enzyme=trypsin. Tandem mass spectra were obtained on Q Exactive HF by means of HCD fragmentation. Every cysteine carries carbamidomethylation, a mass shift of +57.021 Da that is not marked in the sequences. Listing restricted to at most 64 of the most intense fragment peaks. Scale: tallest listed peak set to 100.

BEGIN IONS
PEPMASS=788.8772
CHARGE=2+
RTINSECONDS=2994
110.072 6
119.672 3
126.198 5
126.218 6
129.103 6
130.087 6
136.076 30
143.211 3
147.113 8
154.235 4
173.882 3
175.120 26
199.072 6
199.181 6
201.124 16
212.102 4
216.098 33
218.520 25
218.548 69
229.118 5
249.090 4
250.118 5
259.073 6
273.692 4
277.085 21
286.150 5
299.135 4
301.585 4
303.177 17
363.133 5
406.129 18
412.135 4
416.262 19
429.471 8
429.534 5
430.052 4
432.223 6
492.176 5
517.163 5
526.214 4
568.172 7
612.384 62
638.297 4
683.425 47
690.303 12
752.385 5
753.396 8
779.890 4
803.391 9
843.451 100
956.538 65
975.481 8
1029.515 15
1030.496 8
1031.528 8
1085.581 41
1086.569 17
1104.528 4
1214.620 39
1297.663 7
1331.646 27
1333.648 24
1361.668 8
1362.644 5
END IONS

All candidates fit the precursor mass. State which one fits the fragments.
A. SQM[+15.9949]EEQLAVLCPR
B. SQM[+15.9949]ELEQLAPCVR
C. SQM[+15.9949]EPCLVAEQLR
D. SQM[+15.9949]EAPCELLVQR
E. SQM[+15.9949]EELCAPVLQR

E, sequence SQM[+15.9949]EELCAPVLQR. The number of matched b and y ions is 8 for A, 8 for B, 8 for C, 8 for D and 13 for E.

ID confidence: 99%
Annotated peaks: 175.120 -> y1, 199.072 -> b2-NH3, 216.098 -> b2, 249.090 -> int(M[+15.9949]E-CO), 259.073 -> int(M[+15.9949]E-H2O), 277.085 -> int(M[+15.9949]E), 286.150 -> y2-NH3, 299.135 -> b3-CH4SO, 303.177 -> y2, 363.133 -> b3, 406.129 -> int(M[+15.9949]EE), 416.262 -> y3, 492.176 -> b4, 612.384 -> y5, 683.425 -> y6, 843.451 -> y7, 956.538 -> y8, 1085.581 -> y9, 1214.620 -> y10, 1297.663 -> y11-CH4SO, 1361.668 -> y11